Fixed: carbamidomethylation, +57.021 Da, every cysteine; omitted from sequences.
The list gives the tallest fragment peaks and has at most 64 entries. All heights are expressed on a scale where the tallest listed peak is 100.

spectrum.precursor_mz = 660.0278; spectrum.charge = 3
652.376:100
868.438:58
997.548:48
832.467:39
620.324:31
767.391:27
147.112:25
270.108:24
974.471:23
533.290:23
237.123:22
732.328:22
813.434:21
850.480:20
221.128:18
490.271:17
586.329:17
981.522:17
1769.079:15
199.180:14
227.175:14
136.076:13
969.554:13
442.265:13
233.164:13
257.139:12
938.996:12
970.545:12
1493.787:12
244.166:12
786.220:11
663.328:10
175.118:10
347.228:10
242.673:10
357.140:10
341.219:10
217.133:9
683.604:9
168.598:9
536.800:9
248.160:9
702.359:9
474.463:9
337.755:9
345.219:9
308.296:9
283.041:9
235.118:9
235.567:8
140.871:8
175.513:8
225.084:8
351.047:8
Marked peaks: 652.376 is b6+, 868.438 is y8+, 997.548 is b9+, 832.467 is b8-H2O+, 620.324 is y6+, 767.391 is y7+, 147.112 is y1+, 270.108 is int. PGD, 533.290 is y5+, 850.480 is b8+, 490.271 is b9-H2O++, 981.522 is y9+, 199.180 is a2+, 227.175 is b2+, 969.554 is a9+, 347.228 is y3+
Best hit: LLRPGDPTFLTFSGETVK
Reliability: secure
Formula: C91H144N22O27 | Calculated monoisotopic mass: 1977.0571 Da | Cleavages seen: 10 of 17 | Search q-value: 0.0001 | Organism: Sparus aurata | Neutral mass: 1977.062 Da | Stretches of unproven order: R3-D6, P7-T8, G14-E15, T16-V17

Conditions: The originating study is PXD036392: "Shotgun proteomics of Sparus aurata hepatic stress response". The sample derives from Sparus aurata. The peptides result from digestion with trypsin. Data acquired on Q Exactive.